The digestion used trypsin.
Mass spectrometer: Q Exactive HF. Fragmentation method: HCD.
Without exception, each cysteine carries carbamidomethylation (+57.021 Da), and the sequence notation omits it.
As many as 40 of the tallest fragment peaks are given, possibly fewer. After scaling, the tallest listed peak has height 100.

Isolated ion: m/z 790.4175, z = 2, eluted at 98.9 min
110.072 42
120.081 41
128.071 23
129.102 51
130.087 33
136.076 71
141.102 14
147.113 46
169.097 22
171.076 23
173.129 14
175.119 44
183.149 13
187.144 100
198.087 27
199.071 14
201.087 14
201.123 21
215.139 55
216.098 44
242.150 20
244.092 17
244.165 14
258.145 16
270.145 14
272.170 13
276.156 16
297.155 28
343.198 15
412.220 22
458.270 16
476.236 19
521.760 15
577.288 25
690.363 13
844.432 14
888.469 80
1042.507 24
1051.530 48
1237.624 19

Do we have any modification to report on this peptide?
Nope.

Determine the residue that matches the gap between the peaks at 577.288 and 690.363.
The residue mass of leucine or isoleucine (L/I) is 113.084, which matches the gap of 113.075.

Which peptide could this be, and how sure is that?
TLQSVYPTLTAEEK
Est. probability: 99%
Alternative assignments: none found

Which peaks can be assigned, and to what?
* 147.113 = y(1)
* 276.156 = y(2)
* 476.236 = y(4)
* 577.288 = y(5)
* 690.363 = y(6)
* 888.469 = y(8)
* 1051.530 = y(9)
* 1237.624 = y(11)
* 215.139 = b(2)
* 343.198 = b(3)
* 129.102 = y(1)-H2O
* 130.087 = y(1)-NH3
* 258.145 = y(2)-H2O
* 412.220 = b(4)-H2O
* 187.144 = a(2)
* 198.087 = int. QS-H2O
* 201.087 = int. AE
* 216.098 = int. QS
* 242.150 = int. LQ
* 136.076 = imm Y

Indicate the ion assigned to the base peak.
m/z 187.144: a(2), the first 2 residues (TL), charge 1+, minus CO.

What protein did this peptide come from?
5'-3' exoribonuclease 2 homolog (xrn-2, Q9U299, Caenorhabditis elegans), residues 687 to 700.

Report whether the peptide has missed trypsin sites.
It has none.